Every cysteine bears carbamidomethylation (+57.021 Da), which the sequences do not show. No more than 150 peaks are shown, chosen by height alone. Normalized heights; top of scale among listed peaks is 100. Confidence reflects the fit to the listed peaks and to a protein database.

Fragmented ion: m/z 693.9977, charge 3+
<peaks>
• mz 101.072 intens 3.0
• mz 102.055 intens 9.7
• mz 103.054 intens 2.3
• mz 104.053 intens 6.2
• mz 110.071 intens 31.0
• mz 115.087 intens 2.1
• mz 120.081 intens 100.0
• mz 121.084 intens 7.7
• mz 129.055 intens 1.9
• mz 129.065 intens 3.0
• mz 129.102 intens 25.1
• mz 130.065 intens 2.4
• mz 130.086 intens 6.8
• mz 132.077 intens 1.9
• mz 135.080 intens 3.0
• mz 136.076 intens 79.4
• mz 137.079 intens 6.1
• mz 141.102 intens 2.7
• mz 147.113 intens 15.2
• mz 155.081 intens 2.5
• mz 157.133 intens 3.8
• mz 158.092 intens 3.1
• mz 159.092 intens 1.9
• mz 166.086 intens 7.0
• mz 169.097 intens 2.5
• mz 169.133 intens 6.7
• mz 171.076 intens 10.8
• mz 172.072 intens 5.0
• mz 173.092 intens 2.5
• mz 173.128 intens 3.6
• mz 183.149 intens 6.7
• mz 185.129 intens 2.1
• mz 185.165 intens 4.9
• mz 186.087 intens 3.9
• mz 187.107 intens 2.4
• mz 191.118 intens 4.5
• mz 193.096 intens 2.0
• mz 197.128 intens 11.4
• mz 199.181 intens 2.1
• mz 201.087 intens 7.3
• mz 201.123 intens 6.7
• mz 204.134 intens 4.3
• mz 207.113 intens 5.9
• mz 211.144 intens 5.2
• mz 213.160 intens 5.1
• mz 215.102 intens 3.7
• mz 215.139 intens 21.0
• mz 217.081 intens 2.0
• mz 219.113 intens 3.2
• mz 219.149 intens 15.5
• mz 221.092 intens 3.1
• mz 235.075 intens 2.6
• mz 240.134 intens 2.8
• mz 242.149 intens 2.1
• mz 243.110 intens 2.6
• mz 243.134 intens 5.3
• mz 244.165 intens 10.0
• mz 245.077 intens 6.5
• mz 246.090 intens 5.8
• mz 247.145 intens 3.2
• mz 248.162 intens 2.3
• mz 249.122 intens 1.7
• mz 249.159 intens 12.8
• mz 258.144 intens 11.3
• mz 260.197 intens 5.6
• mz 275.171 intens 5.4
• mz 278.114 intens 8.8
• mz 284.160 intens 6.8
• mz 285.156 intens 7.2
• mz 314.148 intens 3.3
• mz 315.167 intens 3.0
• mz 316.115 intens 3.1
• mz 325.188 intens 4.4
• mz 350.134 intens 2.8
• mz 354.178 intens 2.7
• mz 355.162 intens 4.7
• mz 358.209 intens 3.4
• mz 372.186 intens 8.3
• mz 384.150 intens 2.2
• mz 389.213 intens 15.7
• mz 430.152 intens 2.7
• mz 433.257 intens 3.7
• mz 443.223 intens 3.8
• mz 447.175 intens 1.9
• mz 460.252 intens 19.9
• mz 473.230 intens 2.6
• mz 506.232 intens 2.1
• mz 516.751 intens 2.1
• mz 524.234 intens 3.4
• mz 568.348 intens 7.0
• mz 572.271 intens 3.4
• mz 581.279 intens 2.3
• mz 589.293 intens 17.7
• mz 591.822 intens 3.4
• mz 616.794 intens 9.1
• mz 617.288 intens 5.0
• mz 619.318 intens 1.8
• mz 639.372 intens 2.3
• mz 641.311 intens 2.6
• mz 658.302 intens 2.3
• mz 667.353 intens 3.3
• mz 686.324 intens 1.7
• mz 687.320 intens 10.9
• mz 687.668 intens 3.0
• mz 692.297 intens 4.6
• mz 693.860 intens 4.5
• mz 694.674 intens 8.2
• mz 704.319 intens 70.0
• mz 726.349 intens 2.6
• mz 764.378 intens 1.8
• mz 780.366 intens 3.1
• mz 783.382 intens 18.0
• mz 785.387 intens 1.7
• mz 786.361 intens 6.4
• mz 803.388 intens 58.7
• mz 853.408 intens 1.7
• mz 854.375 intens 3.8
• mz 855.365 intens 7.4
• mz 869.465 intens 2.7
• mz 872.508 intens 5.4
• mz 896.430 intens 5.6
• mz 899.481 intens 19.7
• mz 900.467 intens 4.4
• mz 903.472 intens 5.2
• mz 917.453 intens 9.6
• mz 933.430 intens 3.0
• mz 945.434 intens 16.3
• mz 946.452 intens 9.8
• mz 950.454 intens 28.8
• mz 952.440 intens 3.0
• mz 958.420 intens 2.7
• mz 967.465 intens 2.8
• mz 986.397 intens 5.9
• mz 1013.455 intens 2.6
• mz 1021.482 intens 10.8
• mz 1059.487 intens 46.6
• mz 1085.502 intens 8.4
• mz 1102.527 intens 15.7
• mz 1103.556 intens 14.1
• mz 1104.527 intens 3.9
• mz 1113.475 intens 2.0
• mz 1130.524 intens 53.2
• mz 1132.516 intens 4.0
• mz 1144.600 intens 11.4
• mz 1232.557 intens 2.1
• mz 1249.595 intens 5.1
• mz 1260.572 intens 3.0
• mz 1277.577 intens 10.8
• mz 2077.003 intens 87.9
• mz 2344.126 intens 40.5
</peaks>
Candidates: {"YIRSFDYNAFVDEANQK": "99%"}
PTMs: none
Molecular formula: C94H134N24O30
Bond coverage: 12 of 16
Source protein: Apolipoprotein Bb, tandem duplicate 1 isoform X1 (apobb.1, A0A8M2B7H0)
Residues: 2267-2283
Taxon: Danio rerio
Measured neutral mass: 2078.971 Da
Order taken from the database: Y1-R3, S4-F5, D6-Y7
Fragment ions:
ion	m/z
Q immonium	101.072
E immonium	102.055
F immonium	120.081
F immonium iso1	121.084
y1-H2O	129.102
y1-NH3	130.086
Y immonium	136.076
Y immonium iso1	137.079
y1	147.113
internal NA-CO	158.092
internal EA-CO	173.092
internal NA	186.087
internal VD-CO	187.107
internal AF-CO	191.118
internal EA	201.087
internal VD	215.102
internal DE-CO	217.081
internal AF	219.113
internal FV-CO	219.149
internal NQ	243.110
internal DE	245.077
internal FV	247.145
a2	249.159
y2-NH3	258.144
y2	275.171
internal YN	278.114
internal DEA	316.115
internal SFD	350.134
y3-NH3	372.186
y3	389.213
internal DEAN	430.152
b3	433.257
y4-NH3	443.223
y4	460.252
b7++	473.230
internal RSFD	506.232
y5-NH3	572.271
y5	589.293
b5	667.353
y6	704.319
b6-H2O	764.378
y7-NH3	786.361
y7	803.388
a7	917.453
y8-NH3	933.430
b7	945.434
y8	950.454
y9	1021.482
b8	1059.487
a9	1102.527
b9	1130.524
b10-NH3	1260.572

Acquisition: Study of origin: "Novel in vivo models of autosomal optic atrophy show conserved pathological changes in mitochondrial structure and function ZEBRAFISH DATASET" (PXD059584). This one is from Danio rerio. The sample: material: larval heads. Digestion protease: trypsin. What were the spectra measured on? Q Exactive. These are deconvoluted peaks, so an ion of higher charge, the precursor included, can appear at its 1+ m/z.